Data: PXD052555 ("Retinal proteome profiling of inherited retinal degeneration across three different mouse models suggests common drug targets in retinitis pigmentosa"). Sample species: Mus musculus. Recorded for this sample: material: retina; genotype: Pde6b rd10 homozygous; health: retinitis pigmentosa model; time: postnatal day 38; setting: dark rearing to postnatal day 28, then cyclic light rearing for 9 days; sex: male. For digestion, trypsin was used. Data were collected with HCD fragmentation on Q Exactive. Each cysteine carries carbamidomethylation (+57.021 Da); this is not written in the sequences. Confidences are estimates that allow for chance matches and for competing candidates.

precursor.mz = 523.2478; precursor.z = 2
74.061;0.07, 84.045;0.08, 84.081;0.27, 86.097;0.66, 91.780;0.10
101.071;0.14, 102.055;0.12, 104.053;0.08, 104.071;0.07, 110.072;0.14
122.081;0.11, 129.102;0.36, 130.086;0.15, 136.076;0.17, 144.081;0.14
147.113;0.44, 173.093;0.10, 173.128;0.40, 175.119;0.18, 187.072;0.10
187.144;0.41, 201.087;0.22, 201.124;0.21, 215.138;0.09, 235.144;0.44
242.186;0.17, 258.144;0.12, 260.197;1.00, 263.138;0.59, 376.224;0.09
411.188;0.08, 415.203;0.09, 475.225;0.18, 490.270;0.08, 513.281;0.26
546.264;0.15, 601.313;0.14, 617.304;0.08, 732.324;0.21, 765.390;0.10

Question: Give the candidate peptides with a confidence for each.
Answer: EAIDAAGEGGR
Confidence: confident

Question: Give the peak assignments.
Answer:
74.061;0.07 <n/a>, 84.045;0.08 <imm E-H2O>, 84.081;0.27 <n/a>, 86.097;0.66 <imm L/I>, 91.780;0.10 <n/a>
101.071;0.14 <n/a>, 102.055;0.12 <a1>, 104.053;0.08 <n/a>, 104.071;0.07 <n/a>, 110.072;0.14 <n/a>
122.081;0.11 <n/a>, 129.102;0.36 <n/a>, 130.086;0.15 <n/a>, 136.076;0.17 <n/a>, 144.081;0.14 <n/a>
147.113;0.44 <n/a>, 173.093;0.10 <a2>, 173.128;0.40 <n/a>, 175.119;0.18 <y1>, 187.072;0.10 <n/a>
187.144;0.41 <n/a>, 201.087;0.22 <b2>, 201.124;0.21 <n/a>, 215.138;0.09 <n/a>, 235.144;0.44 <n/a>
242.186;0.17 <n/a>, 258.144;0.12 <n/a>, 260.197;1.00 <n/a>, 263.138;0.59 <n/a>, 376.224;0.09 <n/a>
411.188;0.08 <b4-H2O>, 415.203;0.09 <n/a>, 475.225;0.18 <y5>, 490.270;0.08 <n/a>, 513.281;0.26 <n/a>
546.264;0.15 <y6>, 601.313;0.14 <n/a>, 617.304;0.08 <y7>, 732.324;0.21 <y8>, 765.390;0.10 <n/a>

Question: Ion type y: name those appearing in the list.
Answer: y1, y5, y6, y7 and y8.

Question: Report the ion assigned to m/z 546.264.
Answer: Peak m/z 546.264 -> y6: the last 6 residues (AGEGGR), charge 1+.

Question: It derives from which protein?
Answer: EEF1A lysine methyltransferase 1 (Eef1akmt1, Q9CY45), residues 66 to 76.